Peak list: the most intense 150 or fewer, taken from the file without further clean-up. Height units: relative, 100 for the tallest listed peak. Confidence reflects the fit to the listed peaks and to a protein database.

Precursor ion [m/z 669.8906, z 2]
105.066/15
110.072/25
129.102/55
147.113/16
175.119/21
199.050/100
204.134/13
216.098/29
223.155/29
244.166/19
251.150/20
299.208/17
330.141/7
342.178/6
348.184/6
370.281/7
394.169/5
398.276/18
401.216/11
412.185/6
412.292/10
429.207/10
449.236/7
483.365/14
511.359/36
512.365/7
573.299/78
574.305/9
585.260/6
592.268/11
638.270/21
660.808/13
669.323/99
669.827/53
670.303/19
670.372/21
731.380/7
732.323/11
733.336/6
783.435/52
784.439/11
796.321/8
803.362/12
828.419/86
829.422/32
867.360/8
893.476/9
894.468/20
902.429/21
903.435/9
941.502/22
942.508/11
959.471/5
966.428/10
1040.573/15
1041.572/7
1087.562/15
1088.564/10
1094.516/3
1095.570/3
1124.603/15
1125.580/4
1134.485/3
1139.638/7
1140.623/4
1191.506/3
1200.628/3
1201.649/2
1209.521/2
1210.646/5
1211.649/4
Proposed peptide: KAVVLPGGNATSPK
ID confidence: confident
Other candidates: none found
Modified residues: none
Calculated mass: 1337.7667 Da
Explained intensity: 29%
Bond coverage: 6 of 13
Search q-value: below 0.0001
Protein: Zinc finger protein 687 (Znf687, Q9D2D7)
Protein's organism: Mus musculus
Neutral mass: 1337.767 Da
Assigned peaks: 129.102 = y1-H2O; 147.113 = y1; 244.166 = y2; 299.208 = b3; 370.281 = a4; 398.276 = b4; 483.365 = a5; 511.359 = b5; 512.365 = b5 M+1; 828.419 = y9; 829.422 = y9 M+1; 941.502 = y10; 942.508 = y10 M+1; 1040.573 = y11; 1041.572 = y11 M+1; 1139.638 = y12

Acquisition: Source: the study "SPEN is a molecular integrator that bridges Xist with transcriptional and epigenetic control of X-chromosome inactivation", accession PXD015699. The sample was taken from Mus musculus. Conditions of this sample: material: nuclear extract; extract: GFP-trap immunoprecipitate. Proteins were proteolysed with trypsin. Measured on Q Exactive HF-X (HCD).